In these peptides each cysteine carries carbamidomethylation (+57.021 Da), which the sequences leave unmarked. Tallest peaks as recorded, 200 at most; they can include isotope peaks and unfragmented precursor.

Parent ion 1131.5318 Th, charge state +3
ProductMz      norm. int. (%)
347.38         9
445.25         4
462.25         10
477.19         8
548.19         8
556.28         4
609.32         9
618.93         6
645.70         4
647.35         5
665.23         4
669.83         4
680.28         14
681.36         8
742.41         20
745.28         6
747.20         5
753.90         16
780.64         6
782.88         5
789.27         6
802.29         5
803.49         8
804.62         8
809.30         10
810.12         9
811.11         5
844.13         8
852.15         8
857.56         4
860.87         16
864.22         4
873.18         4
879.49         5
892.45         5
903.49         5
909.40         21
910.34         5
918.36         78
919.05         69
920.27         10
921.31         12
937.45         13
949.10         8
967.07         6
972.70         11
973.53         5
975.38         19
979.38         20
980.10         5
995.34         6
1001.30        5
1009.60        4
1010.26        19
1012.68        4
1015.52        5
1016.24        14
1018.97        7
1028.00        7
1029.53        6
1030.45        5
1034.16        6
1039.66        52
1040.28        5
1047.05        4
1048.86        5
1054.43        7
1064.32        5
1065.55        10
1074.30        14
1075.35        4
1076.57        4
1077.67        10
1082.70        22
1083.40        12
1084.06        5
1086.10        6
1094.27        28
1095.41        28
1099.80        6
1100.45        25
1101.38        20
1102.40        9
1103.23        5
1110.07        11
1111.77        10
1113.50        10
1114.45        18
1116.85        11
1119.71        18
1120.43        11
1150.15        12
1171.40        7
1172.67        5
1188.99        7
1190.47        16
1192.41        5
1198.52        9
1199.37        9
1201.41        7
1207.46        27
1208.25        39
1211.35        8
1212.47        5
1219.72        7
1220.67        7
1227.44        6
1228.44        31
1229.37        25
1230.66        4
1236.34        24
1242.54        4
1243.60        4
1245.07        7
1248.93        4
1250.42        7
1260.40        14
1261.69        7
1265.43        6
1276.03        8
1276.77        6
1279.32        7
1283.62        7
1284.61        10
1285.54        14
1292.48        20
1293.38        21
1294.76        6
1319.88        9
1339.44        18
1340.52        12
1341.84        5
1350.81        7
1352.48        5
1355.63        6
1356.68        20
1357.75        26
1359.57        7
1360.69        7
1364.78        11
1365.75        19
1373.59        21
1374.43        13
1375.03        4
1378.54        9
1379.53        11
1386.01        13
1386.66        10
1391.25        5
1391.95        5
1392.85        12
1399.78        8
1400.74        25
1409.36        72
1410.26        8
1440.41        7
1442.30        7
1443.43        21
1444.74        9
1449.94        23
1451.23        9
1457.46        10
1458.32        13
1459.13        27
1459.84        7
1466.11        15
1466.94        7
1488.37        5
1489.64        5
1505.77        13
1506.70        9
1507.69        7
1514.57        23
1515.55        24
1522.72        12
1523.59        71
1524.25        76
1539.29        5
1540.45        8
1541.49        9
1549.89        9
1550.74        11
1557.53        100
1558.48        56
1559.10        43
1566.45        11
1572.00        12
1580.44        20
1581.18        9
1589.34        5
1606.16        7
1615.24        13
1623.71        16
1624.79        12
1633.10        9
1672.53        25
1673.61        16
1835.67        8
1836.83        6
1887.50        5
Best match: YLAEVACGDDRKQTIDNSQGAYQEAFDISK
How sure: 99%
Modified residues: only the fixed ones
Formula: C144H222N40O53S
Bond coverage: 24 of 29
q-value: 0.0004
Protein's organism: Homo sapiens
Precursor neutral mass: 3391.574 Da
Order taken from the database: Y1-L2, A3-E4, T14-I15, D27-S29
Peak labels: 462.25 (y4), 609.32 (y5), 680.28 (y6), 809.30 (y7), 937.45 (y8), 1100.45 (y9), 1171.40 (y10), 1228.44 (y11), 1443.43 (y13), 1557.53 (y14), 1672.53 (y15), 1150.15 (y20++), 1207.46 (y21++), 1293.38 (y23++), 1373.59 (y24++), 1409.36 (y25++), 1559.10 (y28++), 1039.66 (y28+++), 477.19 (b4), 864.22 (b8), 979.38 (b9), 1094.27 (b10), 1250.42 (b11), 1378.54 (b12), 753.90 (b13++), 860.87 (b15++), 1835.67 (b16), 918.36 (b16++), 975.38 (b17++), 1018.97 (b18++), 1292.48 (b23++), 1466.11 (b26++), 1623.71 (b29++), 1339.44 (y12-NH3), 909.40 (b16-H2O++), 1083.40 (y9-NH3 or b19++), 1523.59 (b27++ or y27++), 681.36 (y6 iso1), 1101.38 (y9 iso1), 1229.37 (y11 iso1), 1340.52 (y12-NH3 iso1), 1558.48 (y14 iso1), 1673.61 (y15 iso1), 1836.83 (b16 iso1)

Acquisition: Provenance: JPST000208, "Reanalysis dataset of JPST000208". Derived from Homo sapiens. Experimental condition: material: cultured cells; health: colorectal cancer; mixed cell lines: SW480 (non-metastatic) and SW620 (metastatic). Digestion was done with trypsin. Data were collected on LTQ Orbitrap Velos. Low-resolution MS/MS; allow 0.5 m/z on fragment masses.